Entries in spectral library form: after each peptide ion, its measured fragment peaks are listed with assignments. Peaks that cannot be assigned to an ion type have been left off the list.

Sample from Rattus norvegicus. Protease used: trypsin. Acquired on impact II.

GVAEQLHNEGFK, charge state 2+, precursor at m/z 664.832
329.15 = 0.66 int AEQ
468.20 = 0.21 b5-NH3
477.75 = 0.58 y8-H2O^2
480.24 = 0.37 y4
551.26 = 0.31 y9^2
586.80 = 0.61 y10^2
594.29 = 0.29 y5
598.32 = 0.42 b6
655.84 = 0.21 prec-H2O^2
731.35 = 1.00 y6
844.43 = 0.30 y7
955.45 = 0.31 y8-NH3
1035.47 = 0.21 b10
Reliability: very high, 99%

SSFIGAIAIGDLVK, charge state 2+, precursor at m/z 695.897
304.13 = 1.00 b3-H2O
313.19 = 0.06 int GAIA
322.14 = 0.20 b3
357.18 = 0.06 int AIGD
359.27 = 0.05 y3
492.24 = 0.06 b5
531.31 = 0.16 y5
545.26 = 0.11 b6-H2O
608.87 = 0.07 y12^2
644.39 = 0.08 y6
715.43 = 0.28 y7
828.52 = 0.25 y8
956.58 = 0.79 y10
1069.67 = 0.12 y11
Reliability: very high, 99%

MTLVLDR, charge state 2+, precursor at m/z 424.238
175.12 = 0.19 y1
205.10 = 0.17 a2
215.09 = 0.14 b2-H2O
229.12 = 0.07 int LD
233.10 = 0.12 b2
273.12 = 0.29 y2-NH3
290.15 = 0.10 y2
328.17 = 0.13 b3-H2O
346.18 = 0.04 b3
386.20 = 0.15 y3-NH3
403.23 = 0.36 y3
502.30 = 0.75 y4
615.38 = 1.00 y5
716.43 = 0.80 y6
Reliability: very high, 99%